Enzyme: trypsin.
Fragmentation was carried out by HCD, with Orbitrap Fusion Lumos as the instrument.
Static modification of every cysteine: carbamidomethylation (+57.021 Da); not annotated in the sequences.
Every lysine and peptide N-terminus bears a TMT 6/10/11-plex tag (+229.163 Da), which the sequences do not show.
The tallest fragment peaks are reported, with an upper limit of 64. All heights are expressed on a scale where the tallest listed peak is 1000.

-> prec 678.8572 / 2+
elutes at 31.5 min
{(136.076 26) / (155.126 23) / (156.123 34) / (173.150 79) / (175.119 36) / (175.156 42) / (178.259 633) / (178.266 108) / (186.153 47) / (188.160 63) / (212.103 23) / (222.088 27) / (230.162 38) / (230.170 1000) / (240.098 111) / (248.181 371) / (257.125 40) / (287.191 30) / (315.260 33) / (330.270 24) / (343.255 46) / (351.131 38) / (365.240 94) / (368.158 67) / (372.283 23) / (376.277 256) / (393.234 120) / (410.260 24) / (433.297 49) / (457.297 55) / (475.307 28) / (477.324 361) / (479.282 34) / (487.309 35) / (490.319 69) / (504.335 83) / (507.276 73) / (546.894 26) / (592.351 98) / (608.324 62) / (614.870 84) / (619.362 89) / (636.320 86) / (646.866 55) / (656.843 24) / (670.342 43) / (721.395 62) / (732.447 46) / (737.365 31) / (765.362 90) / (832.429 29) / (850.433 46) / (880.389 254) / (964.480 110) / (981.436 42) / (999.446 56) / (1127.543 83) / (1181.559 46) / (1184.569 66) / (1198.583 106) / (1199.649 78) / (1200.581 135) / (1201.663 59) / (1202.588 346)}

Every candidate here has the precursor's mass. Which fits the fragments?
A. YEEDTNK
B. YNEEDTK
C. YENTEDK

It is B, YNEEDTK. Totals of matched b and y ions: 5 for A, 12 for B and 7 for C.

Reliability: secure
Explained peaks: 136.076 immonium Y, 230.170 tag ion, 365.240 a1, 376.277 y1, 393.234 b1, 477.324 y2, 479.282 a2, 507.276 b2, 592.351 y3, 608.324 a3, 636.320 b3, 670.342 p-17^2, 721.395 y4, 737.365 a4, 765.362 b4, 832.429 y5-18, 850.433 y5, 880.389 b5, 964.480 y6, 981.436 b6